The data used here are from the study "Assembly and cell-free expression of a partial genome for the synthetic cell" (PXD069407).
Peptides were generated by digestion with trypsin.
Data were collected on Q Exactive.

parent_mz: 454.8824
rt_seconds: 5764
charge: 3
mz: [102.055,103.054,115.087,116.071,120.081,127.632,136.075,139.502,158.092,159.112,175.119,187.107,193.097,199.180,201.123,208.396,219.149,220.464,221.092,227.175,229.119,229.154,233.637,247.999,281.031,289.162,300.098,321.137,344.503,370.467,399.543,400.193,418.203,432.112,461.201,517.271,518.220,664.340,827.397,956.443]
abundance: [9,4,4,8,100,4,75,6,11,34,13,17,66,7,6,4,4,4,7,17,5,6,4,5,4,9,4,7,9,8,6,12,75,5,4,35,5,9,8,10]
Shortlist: {"GYSVEYFVEGGR": 0.99}
PTMs: none; Monoisotopic mass: 1361.6252 Da; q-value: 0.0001; Stretches of unproven order: G1-Y2, S3-V4
Ions assigned:
imm. F: 120.081
y4: 418.203
imm. Y: 136.075
a2: 193.097
y5: 517.271
int(SV-CO): 159.112
int(SV): 187.107
y1: 175.119
y4-H2O: 400.193
y1-NH3: 158.092
y8: 956.443
imm. E: 102.055
y6: 664.340
y3: 289.162
y7: 827.397
b2: 221.092
int(VE-CO): 201.123
b5-H2O: 518.220
int(VE): 229.119